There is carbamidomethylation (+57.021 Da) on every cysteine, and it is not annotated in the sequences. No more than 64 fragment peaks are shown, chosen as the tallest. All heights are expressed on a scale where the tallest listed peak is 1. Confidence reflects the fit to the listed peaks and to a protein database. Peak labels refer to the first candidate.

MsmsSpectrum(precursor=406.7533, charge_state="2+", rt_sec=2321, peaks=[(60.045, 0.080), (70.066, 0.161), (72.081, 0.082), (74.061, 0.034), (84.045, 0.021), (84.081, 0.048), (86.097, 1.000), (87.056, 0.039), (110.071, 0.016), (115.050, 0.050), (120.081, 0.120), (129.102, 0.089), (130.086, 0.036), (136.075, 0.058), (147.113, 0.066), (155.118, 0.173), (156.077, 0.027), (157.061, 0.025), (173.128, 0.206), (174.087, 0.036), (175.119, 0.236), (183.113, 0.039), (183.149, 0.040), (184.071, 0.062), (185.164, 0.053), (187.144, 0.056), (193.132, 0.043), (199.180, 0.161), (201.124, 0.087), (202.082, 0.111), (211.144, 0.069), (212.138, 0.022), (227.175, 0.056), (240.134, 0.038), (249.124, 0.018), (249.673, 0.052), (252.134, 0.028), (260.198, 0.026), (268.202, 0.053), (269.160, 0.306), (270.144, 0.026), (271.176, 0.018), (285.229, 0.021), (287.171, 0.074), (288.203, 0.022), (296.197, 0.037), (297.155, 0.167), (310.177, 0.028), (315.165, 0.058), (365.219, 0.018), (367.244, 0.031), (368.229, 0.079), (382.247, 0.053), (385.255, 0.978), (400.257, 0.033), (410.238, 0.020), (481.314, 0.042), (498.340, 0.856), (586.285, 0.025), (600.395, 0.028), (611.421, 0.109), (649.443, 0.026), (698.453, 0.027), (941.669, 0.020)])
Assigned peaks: 175.12 -> y(1) +R | 288.20 -> y(2) +L | 385.26 -> y(3) +P | 498.34 -> y(4) +L | 249.67 -> y(4)^2+ | 611.42 -> y(5) +I | 698.45 -> y(6) +S | 115.05 -> b(2) +GG | 202.08 -> b(3) +S | 315.17 -> b(4) +I | 271.18 -> y(2)-17 | 367.24 -> y(3)-18 | 368.23 -> y(3)-17 | 481.31 -> y(4)-17 | 184.07 -> b(3)-18 | 297.16 -> b(4)-18 | 410.24 -> b(5)-18 | 87.06 -> a(2) | 174.09 -> a(3) | 287.17 -> a(4) | 173.13 -> internal SI-28 | 183.11 -> internal SI-18 | 183.15 -> internal LP-28 | 199.18 -> internal IL-28 | 201.12 -> internal SI | 211.14 -> internal LP | 227.18 -> internal IL | 60.05 -> Imm-S | 70.07 -> Imm-P | 86.10 -> Imm-L/I
Sequence: GGSILPLR - secure, 99%
Formula: C36H65N11O10
Bond coverage: 6 of 7
Species: Sordaria macrospora
Precursor neutral mass: 811.492 Da

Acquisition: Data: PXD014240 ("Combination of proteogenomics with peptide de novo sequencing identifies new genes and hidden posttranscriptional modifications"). Organism(s): Sordaria macrospora. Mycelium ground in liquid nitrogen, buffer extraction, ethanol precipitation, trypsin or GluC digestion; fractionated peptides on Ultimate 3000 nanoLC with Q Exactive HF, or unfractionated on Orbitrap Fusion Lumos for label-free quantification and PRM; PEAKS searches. Sample conditions: strain: R19027 (wild type); genotype: wild type; genome: PRJNA391581; material: mycelium; time: 7 days; medium: BMM liquid medium; method: trypsin digestion, pH 8. The peptides result from digestion with trypsin.